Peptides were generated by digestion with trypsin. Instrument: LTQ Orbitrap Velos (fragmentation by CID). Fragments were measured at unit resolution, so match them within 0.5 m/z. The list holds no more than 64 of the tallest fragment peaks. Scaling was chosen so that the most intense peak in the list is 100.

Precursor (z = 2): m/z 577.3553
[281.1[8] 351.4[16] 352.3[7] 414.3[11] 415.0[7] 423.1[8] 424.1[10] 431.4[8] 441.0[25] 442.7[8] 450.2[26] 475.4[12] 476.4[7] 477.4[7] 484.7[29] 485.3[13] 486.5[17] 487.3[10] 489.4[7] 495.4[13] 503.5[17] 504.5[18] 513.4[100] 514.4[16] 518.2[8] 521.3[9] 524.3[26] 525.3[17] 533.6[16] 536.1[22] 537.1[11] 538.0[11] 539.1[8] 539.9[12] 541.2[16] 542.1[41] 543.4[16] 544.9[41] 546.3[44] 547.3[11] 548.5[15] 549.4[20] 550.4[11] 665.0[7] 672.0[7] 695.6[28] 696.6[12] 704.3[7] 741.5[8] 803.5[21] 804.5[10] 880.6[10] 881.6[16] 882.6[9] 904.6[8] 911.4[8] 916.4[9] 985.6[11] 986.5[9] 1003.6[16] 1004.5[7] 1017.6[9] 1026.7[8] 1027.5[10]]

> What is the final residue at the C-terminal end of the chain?
K, that is, lysine.

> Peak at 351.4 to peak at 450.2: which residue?
The gap is 98.8, which matches valine (V), residue mass 99.1.

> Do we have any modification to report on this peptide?
Reportable modification: yes; a SILAC label on K8 and a SILAC label on K12.

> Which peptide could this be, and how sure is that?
{"GAGSGELK[+4.0251]VTVK[+4.0251]": 0.99}

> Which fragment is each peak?
351.4: y3
450.2: y4
695.6: y6
881.6: y8
513.4: y10++
704.3: b8
803.5: b9
904.6: b10
1003.6: b11
985.6: b11-H2O
696.6: y6 isotope
804.5: b9 isotope
882.6: y8 isotope
986.5: b11-H2O isotope
1004.5: b11 isotope

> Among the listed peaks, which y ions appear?
y3, y4, y6, y8 and y10.

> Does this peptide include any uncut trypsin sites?
There are none.

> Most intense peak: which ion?
Ion: y10++. m/z: 513.4. Corresponds to the last 10 residues (GSGELKVTVK), charge 2+.